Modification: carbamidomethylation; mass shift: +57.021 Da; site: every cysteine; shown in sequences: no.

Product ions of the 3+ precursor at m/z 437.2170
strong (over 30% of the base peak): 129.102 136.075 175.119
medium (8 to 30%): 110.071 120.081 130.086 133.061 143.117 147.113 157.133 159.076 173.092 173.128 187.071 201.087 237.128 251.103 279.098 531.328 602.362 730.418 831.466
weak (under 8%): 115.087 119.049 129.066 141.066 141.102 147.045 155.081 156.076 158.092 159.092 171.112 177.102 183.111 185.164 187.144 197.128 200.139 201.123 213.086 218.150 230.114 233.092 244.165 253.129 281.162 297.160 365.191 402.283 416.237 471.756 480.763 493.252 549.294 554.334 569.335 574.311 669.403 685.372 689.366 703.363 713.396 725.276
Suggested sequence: YDAETQAEVKR
Reliability: 99%
PTMs: none
Calculated monoisotopic mass: 1308.6310 Da
Backbone bonds with an ion: 8 of 10
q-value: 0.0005
Precursor neutral mass: 1308.629 Da
Cleavage: one end was not made by the enzyme
Identified fragments:
m/z 175.12: y1
m/z 402.28: y3
m/z 531.33: y4
m/z 602.36: y5
m/z 730.42: y6
m/z 831.47: y7
m/z 416.24: y7²⁺
m/z 480.76: y8²⁺
m/z 279.10: b2
m/z 158.09: y1-NH3
m/z 713.40: y6-NH3
m/z 471.76: y8-H2O²⁺
m/z 251.10: a2
m/z 136.08: immonium Y

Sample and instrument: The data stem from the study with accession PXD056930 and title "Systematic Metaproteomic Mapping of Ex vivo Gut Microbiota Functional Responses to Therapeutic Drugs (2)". Recorded for this sample: organism: human gut metagenome; material: feces (ex vivo cultured gut microbiota). Proteolytic enzyme: trypsin. Measured on Orbitrap Exploris 480 (HCD).